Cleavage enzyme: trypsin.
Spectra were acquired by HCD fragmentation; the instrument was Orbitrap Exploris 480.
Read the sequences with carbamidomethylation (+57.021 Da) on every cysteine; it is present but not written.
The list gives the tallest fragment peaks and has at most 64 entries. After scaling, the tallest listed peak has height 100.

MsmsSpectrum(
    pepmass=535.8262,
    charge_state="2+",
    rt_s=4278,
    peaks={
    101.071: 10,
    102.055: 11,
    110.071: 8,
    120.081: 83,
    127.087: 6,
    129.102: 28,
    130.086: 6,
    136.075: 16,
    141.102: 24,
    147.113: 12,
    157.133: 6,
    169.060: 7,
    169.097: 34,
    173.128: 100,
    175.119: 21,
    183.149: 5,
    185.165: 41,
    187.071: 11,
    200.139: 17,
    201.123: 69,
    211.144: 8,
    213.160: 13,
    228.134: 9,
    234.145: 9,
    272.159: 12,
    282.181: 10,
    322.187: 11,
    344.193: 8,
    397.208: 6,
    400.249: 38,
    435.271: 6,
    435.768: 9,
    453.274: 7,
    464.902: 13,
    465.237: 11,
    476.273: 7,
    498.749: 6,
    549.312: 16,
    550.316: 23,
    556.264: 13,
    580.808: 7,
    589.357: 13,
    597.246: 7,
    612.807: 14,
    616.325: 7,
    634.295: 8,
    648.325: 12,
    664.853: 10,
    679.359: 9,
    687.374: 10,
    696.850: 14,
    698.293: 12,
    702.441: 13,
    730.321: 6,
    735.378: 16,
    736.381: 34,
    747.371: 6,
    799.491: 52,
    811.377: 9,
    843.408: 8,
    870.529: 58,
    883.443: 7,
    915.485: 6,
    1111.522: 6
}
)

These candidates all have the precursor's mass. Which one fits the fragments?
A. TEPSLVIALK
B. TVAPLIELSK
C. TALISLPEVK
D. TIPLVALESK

Pick B, TVAPLIELSK.

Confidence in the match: almost certain, 99%
Ions assigned: 147.113 is y1 | 234.145 is y2 | 476.273 is y4 | 589.357 is y5 | 702.441 is y6 | 799.491 is y7 | 400.249 is y7 2+ | 870.529 is y8 | 435.768 is y8 2+ | 201.123 is b2 | 272.159 is b3 | 129.102 is y1-H2O | 130.086 is y1-NH3 | 173.128 is a2 | 282.181 is int. APL | 102.055 is imm E